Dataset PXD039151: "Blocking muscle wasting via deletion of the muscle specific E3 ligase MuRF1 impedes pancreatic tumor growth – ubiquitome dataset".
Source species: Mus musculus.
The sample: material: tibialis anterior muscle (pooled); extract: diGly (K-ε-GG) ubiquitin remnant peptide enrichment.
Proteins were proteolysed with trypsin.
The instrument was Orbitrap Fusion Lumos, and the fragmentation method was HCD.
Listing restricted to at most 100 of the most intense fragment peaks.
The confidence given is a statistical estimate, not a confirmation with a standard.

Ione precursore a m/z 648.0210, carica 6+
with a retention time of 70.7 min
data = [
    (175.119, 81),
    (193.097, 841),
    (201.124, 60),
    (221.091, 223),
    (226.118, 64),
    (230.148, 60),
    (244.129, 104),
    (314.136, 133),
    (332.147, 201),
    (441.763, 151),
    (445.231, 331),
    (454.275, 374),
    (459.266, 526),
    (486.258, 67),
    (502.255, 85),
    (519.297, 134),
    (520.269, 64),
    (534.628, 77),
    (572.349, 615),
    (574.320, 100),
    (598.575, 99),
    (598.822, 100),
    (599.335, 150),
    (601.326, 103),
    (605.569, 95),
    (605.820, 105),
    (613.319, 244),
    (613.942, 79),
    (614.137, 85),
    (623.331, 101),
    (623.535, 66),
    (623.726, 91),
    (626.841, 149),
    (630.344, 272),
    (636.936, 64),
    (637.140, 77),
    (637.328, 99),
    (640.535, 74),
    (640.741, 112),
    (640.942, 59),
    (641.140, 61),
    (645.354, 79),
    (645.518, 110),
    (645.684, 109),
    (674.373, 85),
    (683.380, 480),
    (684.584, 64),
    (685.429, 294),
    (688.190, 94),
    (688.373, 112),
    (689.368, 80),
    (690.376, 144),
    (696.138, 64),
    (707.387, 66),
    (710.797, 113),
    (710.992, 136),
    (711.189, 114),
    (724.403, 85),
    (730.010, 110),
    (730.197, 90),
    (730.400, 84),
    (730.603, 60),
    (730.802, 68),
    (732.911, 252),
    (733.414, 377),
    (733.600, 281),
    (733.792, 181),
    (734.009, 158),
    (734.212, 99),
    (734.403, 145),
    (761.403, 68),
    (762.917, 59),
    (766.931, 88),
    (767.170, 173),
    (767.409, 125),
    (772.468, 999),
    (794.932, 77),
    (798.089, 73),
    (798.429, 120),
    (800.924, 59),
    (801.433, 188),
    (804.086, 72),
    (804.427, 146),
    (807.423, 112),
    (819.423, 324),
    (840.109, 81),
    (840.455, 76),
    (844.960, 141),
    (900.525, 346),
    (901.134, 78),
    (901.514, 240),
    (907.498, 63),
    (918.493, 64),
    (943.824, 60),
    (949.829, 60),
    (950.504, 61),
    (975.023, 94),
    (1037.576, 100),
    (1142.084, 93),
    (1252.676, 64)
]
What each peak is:
y1	175.119
a2	193.097
LS internal	201.124
b2	221.091
TK internal	230.148
DK internal	244.129
y8-H2O²⁺	441.763
y4	459.266
b9²⁺	502.255
y9²⁺	519.297
y14³⁺	534.628
y5	572.349
y10-H2O²⁺	574.320
y11²⁺	626.841
b17³⁺	645.684
y12-H2O²⁺	674.373
y12²⁺	683.380
y6	685.429
b6	690.376
y13-NH3²⁺	724.403
y13²⁺	732.911
y13²⁺ M+1	733.414
b20³⁺	761.403
y7	772.468
y14²⁺	801.433
y21³⁺	804.086
y21³⁺ M+1	804.427
b7	819.423
b22³⁺	840.109
y15²⁺	844.960
y8	900.525
y16²⁺	901.514
y17²⁺	975.023
y9	1037.576
y11	1252.676
Match: GYLDKLEPSKITKFENAFLSHVISQHQSLLGNIR
Conf.: 0.99
Chemical formula: C176H280N48O51; Calculated mass: 3882.0792 Da; Bonds covered: 19 of 33; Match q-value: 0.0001; Protein match: ATP synthase F(1) complex subunit alpha, mitochondrial (Atp5f1a, Q03265); Organism: Mus musculus; Measured neutral mass: 3882.082 Da